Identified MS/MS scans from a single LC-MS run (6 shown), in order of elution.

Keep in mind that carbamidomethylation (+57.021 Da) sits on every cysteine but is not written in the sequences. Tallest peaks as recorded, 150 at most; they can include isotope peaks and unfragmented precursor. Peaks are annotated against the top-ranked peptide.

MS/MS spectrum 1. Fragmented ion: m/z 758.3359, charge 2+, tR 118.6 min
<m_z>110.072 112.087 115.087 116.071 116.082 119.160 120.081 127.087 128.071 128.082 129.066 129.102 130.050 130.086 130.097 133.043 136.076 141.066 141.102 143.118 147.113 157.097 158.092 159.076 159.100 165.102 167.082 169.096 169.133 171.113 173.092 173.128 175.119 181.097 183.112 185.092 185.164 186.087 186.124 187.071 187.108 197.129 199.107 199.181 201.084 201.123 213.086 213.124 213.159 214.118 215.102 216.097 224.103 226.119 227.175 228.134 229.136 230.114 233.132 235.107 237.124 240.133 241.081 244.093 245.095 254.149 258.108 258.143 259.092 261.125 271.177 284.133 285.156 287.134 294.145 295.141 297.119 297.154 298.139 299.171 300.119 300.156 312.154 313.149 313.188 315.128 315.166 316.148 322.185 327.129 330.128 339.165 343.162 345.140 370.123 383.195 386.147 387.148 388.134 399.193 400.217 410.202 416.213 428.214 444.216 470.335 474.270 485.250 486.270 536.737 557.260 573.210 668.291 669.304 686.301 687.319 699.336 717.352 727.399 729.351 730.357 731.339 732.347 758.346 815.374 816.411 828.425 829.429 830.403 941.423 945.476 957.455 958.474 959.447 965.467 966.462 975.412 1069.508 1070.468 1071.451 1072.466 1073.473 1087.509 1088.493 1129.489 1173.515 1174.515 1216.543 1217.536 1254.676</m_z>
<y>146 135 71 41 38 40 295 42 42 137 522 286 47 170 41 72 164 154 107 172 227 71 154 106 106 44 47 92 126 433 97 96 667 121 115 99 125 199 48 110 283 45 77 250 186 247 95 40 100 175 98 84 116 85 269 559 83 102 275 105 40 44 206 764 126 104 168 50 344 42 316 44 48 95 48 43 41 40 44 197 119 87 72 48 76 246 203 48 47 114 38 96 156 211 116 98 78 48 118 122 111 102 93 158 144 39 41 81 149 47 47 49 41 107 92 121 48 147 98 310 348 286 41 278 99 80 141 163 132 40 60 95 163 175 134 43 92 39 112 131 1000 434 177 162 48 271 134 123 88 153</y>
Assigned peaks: 175.119 -> y1; 322.185 -> y2; 485.250 -> y3; 687.319 -> y4; 815.374 -> y5; 975.412 -> y6; 1072.466 -> y7; 536.737 -> y7++; 1173.515 -> y8; 129.066 -> b2; 244.093 -> b3; 343.162 -> b4; 158.092 -> y1-NH3; 216.097 -> a3; 315.166 -> a4; 298.139 -> int DVT-H2O; 316.148 -> int DVT; 386.147 -> int PCQ; 112.087 -> immonium R-NH3; 120.081 -> immonium F; 133.043 -> immonium C(cam); 136.076 -> immonium Y; 245.095 -> b3 iso1; 1073.473 -> y7 iso1; 1174.515 -> y8 iso1
Peptide call: GADVTPCQW(+15.99)YFR
Confidence in the match: high
Other possibilities: none
Modified residues: oxidation on W9; Precursor error: -2.6 ppm; Intensity explained: 27%; Precursor neutral mass: 1514.657 Da

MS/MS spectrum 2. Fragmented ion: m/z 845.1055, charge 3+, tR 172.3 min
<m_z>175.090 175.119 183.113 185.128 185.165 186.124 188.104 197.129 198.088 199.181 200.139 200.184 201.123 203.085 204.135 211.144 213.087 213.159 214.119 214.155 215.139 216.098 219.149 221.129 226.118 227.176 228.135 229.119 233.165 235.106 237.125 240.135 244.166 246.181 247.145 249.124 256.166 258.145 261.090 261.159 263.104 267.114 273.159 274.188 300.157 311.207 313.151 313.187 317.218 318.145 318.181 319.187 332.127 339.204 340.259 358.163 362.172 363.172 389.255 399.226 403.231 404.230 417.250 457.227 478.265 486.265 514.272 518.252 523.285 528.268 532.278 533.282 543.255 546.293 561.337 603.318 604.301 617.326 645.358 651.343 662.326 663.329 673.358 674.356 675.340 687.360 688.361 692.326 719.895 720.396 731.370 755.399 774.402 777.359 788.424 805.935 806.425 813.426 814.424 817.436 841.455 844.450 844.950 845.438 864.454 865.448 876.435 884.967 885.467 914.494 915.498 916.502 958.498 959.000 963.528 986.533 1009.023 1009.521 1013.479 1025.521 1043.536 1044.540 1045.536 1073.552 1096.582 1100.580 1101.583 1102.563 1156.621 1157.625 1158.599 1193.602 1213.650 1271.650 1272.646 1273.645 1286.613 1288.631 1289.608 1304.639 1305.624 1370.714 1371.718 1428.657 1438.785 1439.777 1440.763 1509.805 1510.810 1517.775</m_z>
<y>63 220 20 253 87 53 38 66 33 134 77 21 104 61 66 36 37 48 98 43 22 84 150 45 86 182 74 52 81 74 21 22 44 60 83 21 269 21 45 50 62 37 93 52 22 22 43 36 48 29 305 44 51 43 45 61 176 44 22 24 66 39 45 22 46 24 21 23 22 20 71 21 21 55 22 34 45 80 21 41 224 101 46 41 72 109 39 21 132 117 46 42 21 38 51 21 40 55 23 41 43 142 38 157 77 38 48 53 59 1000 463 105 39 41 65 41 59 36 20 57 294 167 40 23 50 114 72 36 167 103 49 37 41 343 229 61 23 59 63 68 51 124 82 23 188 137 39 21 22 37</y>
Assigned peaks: 246.181 -> y2; 523.285 -> y4; 651.343 -> y5; 864.454 -> y7; 963.528 -> y8; 1100.580 -> y9; 1213.650 -> y10; 1438.785 -> y12; 719.895 -> y12++; 1509.805 -> y13; 755.399 -> y13++; 805.935 -> y14++; 841.455 -> y15++; 884.967 -> y16++; 958.498 -> y17++; 1009.023 -> y18++; 1073.552 -> y19++; 185.128 -> b2; 256.166 -> b3; 1193.602 -> b22++; 720.396 -> y12++ iso1; 885.467 -> y16++ iso1; 959.000 -> y17++ iso1; 1009.521 -> y18++ iso1; 1101.583 -> y9 iso1; 1439.777 -> y12 iso1; 1510.810 -> y13 iso1
Peptide call: ALAMETFSATAPQLHVNVQNYVK with an M+1 precursor
Confidence in the match: very high
Other possibilities: none
Modified residues: none; Intensity explained: 18%; Taxon: Taeniopygia guttata; Precursor neutral mass: 2532.295 Da (M+1 peak)

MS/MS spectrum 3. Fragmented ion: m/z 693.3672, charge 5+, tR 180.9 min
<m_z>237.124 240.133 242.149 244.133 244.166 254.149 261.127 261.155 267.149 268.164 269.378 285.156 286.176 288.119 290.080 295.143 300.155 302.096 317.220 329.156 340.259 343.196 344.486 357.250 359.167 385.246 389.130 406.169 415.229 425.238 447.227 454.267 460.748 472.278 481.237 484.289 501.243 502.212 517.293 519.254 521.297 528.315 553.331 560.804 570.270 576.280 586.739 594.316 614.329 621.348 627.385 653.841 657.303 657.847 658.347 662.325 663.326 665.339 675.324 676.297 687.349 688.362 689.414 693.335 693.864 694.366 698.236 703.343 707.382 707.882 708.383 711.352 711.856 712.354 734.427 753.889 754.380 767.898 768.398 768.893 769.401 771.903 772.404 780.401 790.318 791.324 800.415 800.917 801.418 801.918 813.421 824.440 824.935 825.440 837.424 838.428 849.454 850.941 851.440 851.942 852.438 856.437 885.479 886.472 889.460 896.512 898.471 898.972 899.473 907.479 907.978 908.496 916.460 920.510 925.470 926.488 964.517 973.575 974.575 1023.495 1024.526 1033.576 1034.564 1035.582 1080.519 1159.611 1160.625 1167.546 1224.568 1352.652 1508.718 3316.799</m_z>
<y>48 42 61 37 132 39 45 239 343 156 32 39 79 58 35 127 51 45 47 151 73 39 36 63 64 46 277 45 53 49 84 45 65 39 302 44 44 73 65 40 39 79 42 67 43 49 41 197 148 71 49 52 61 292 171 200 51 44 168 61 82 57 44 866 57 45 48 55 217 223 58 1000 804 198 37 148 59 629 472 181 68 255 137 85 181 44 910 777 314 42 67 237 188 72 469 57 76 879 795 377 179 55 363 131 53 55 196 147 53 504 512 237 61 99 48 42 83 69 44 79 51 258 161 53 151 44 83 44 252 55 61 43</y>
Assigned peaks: 447.227 -> y4; 576.280 -> y5; 885.479 -> y8; 521.297 -> y9++; 614.329 -> y10++; 657.847 -> y11++; 707.382 -> y12++; 771.903 -> y13++; 800.415 -> y14++; 850.941 -> y15++; 907.479 -> y16++; 484.289 -> b4; 621.348 -> b5; 734.427 -> b6; 849.454 -> b7; 425.238 -> b7++; 920.510 -> b8; 460.748 -> b8++; 1033.576 -> b9; 517.293 -> b9++; 560.804 -> b10++; 653.841 -> b12++; 711.352 -> b13++; 767.898 -> b14++; 824.440 -> b15++; 1024.526 -> b19++; 898.471 -> y16-H2O++; 240.133 -> b2-NH3; 1159.611 -> b11-H2O; 288.119 -> int TGE; 300.155 -> int LDA; 302.096 -> int GED; 340.259 -> int LLL; 385.246 -> int LLTG; 389.130 -> int SGED; 658.347 -> y11++ iso1; 707.882 -> y12++ iso1; 708.383 -> y12++ iso2; 711.856 -> b13++ iso1; 712.354 -> b13++ iso2; 768.398 -> b14++ iso1; 768.893 -> b14++ iso2; 769.401 -> b14++ iso3; 772.404 -> y13++ iso1; 800.917 -> y14++ iso1; 801.418 -> y14++ iso2; 801.918 -> y14++ iso3; 824.935 -> b15++ iso1; 825.440 -> b15++ iso2; 851.440 -> y15++ iso1; 851.942 -> y15++ iso2; 852.438 -> y15++ iso3; 898.972 -> y16-H2O++ iso1; 899.473 -> y16-H2O++ iso2; 907.978 -> y16++ iso1; 1160.625 -> b11-H2O iso1
Peptide call: KQVQHLDALSGEDLLLTGEVSWRPLVESNAR with an M+2 precursor
Confidence in the match: very high
Other possibilities: none
Modified residues: none; Intensity explained: 63%; Taxon: Taeniopygia guttata; Precursor neutral mass: 3461.800 Da (M+2 peak)

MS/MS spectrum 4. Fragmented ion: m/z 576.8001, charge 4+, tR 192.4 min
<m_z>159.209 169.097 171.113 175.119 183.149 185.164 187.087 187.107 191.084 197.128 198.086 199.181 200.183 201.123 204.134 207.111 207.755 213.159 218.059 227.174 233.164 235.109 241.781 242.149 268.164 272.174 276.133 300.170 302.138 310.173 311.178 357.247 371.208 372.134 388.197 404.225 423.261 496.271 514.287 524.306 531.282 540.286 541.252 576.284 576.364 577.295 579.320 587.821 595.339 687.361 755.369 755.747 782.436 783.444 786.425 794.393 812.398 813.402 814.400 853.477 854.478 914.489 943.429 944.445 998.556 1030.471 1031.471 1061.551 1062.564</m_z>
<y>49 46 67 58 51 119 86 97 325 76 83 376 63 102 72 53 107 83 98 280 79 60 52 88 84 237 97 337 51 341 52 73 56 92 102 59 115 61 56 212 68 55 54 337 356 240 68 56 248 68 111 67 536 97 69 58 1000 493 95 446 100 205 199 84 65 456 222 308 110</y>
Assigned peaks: 310.173 -> y2; 423.261 -> y3; 524.306 -> y4; 595.339 -> y5; 755.369 -> y6; 812.398 -> y7; 943.429 -> y8; 1030.471 -> y9; 276.133 -> b2; 786.425 -> b6; 914.489 -> b8; 1061.551 -> b9; 531.282 -> b9++; 587.821 -> b10++; 794.393 -> y7-H2O; 579.320 -> b10-NH3++; 169.097 -> int VS-H2O; 171.113 -> int LG; 185.164 -> int LV-CO; 187.107 -> int VS; 199.181 -> int LL-CO; 213.159 -> int LV; 218.059 -> int GC; 227.174 -> int LL; 242.149 -> int LGA; 200.183 -> int LL-CO iso1; 311.178 -> y2 iso1; 813.402 -> y7 iso1; 814.400 -> y7 iso2; 1031.471 -> y9 iso1
Peptide call: M(+15.99)KFHLLGAFLVSMGCATLYK with an M+1 precursor
Confidence in the match: high
Other possibilities: MKFH(+15.99)LLGAFLVSMGCATLYK with an M+1 precursor - very low
Modified residues: oxidation on M1; Intensity explained: 53%; Precursor neutral mass: 2303.171 Da (M+1 peak)

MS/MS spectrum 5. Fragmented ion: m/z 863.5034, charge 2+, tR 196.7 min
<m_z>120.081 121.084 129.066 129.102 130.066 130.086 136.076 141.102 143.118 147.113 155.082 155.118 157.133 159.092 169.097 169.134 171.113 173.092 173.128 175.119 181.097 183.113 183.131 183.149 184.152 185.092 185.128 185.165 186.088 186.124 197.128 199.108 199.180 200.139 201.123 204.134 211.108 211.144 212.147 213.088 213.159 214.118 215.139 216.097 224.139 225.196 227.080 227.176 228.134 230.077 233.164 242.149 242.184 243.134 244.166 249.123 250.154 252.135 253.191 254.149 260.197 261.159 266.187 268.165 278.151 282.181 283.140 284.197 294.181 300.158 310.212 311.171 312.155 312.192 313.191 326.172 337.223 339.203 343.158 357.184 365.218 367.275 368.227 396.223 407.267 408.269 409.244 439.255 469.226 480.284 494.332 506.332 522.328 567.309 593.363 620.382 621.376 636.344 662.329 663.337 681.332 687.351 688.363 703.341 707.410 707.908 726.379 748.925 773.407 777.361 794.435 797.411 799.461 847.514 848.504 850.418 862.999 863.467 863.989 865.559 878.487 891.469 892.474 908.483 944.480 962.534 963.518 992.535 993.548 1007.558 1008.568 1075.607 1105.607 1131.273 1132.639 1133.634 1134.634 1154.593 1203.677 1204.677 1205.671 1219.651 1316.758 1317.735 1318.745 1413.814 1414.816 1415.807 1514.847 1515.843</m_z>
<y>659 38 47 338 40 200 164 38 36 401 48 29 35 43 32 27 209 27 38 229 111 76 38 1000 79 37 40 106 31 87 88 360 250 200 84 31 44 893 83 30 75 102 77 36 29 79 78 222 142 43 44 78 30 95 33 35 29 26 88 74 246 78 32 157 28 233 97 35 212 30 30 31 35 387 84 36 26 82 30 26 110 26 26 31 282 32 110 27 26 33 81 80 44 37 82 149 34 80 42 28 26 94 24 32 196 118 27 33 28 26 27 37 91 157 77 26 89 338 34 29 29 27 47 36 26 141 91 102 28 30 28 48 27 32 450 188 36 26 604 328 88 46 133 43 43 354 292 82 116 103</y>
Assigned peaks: 147.113 -> y1; 260.197 -> y2; 407.267 -> y3; 506.332 -> y4; 620.382 -> y5; 847.514 -> y7; 962.534 -> y8; 1075.607 -> y9; 1132.639 -> y10; 1203.677 -> y11; 1316.758 -> y12; 1413.814 -> y13; 707.410 -> y13++; 1514.847 -> y14; 211.144 -> b2; 312.192 -> b3; 409.244 -> b4; 522.328 -> b5; 593.363 -> b6; 878.487 -> b9; 992.535 -> b10; 1105.607 -> b11; 1219.651 -> b12; 1318.745 -> b13; 129.102 -> y1-H2O; 130.086 -> y1-NH3; 242.184 -> y2-H2O; 748.925 -> y14-H2O++; 294.181 -> b3-H2O; 183.149 -> a2; 284.197 -> a3; 494.332 -> a5; 862.999 -> parent++; 129.066 -> int AG; 143.118 -> int GL-CO; 157.133 -> int IA-CO; 171.113 -> int GL; 181.097 -> int PT-H2O; 185.128 -> int IA; 186.124 -> int NV-CO; 199.108 -> int PT; 200.139 -> int NI-CO; 214.118 -> int NV; 228.134 -> int NI; 230.077 -> int DN; 233.164 -> int FL-CO; 242.149 -> int IAG; 261.159 -> int FL; 282.181 -> int PIA; 339.203 -> int PIAG; 343.158 -> int LDN; 480.284 -> int PTPIA; 120.081 -> immonium F; 121.084 -> immonium F iso1; 184.152 -> a2 iso1; 212.147 -> b2 iso1; 408.269 -> y3 iso1; 707.908 -> y13++ iso1; 1133.634 -> y10 iso1; 1134.634 -> y10 iso2; 1204.677 -> y11 iso1; 1205.671 -> y11 iso2; 1414.816 -> y13 iso1; 1515.843 -> y14 iso1
Peptide call: LPTPIAGLDNINVFLK with an M+1 precursor
Confidence in the match: very high
Other possibilities: none
Modified residues: none; Intensity explained: 69%; Taxon: Taeniopygia guttata; Precursor neutral mass: 1724.992 Da (M+1 peak)

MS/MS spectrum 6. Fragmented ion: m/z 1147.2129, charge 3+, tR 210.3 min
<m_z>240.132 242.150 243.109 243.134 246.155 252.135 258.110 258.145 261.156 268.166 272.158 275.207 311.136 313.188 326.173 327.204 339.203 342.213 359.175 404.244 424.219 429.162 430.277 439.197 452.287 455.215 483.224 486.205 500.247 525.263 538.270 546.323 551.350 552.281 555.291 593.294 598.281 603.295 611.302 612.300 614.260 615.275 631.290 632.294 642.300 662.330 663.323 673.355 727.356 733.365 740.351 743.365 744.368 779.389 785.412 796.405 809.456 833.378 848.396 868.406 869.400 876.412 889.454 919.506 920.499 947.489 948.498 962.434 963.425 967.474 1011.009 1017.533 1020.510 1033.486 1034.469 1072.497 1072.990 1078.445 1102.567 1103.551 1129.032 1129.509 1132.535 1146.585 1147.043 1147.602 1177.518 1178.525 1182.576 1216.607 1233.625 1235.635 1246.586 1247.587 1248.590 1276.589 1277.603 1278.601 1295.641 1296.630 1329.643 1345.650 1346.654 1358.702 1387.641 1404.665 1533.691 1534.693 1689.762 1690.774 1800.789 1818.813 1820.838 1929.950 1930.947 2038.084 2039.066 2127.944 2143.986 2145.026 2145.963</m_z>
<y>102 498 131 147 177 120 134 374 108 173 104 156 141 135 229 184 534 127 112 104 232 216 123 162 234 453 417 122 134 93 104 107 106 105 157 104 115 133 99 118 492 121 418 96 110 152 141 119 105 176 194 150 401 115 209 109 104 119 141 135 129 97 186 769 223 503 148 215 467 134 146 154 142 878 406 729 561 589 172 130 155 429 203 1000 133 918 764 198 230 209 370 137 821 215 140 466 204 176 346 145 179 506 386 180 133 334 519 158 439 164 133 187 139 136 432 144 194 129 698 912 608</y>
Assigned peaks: 275.207 -> y2; 404.244 -> y3; 733.365 -> y6; 848.396 -> y7; 963.425 -> y8; 1078.445 -> y9; 1177.518 -> y10; 1276.589 -> y11; 1533.691 -> y13; 1689.762 -> y15; 1818.813 -> y16; 2143.986 -> y19; 1072.497 -> y19++; 1129.032 -> y20++; 258.145 -> b3; 500.247 -> b5; 631.290 -> b6; 744.368 -> b7; 1295.641 -> b11; 1800.789 -> y16-H2O; 240.132 -> b3-H2O; 483.224 -> b5-NH3; 614.260 -> b6-NH3; 2145.026 -> b19-H2O; 326.173 -> int PEV; 327.204 -> int QVV; 359.175 -> int NML; 424.219 -> int FYI; 439.197 -> int QFY; 455.215 -> int PEVE; 552.281 -> int LQFY; 611.302 -> int PEVEGV; 632.294 -> b6 iso1; 1072.990 -> y19++ iso1; 1178.525 -> y10 iso1; 1277.603 -> y11 iso1; 1278.601 -> y11 iso2; 1534.693 -> y13 iso1; 1690.774 -> y15 iso1
Peptide call: SGIQNMLQFYIPEVEGVEQVVDDDDDVEKK with an M+1 precursor
Confidence in the match: very high
Other possibilities: none
Modified residues: none; Intensity explained: 40%; Precursor neutral mass: 3438.617 Da (M+1 peak)

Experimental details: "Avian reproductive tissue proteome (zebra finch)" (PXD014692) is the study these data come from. The sample is from Taeniopygia guttata. The sample: run type: fraction series; extract: RIPA buffer protein extract, SDS-PAGE in-gel tryptic digest. Protease: trypsin. Spectra were acquired by HCD fragmentation; the instrument was Q Exactive.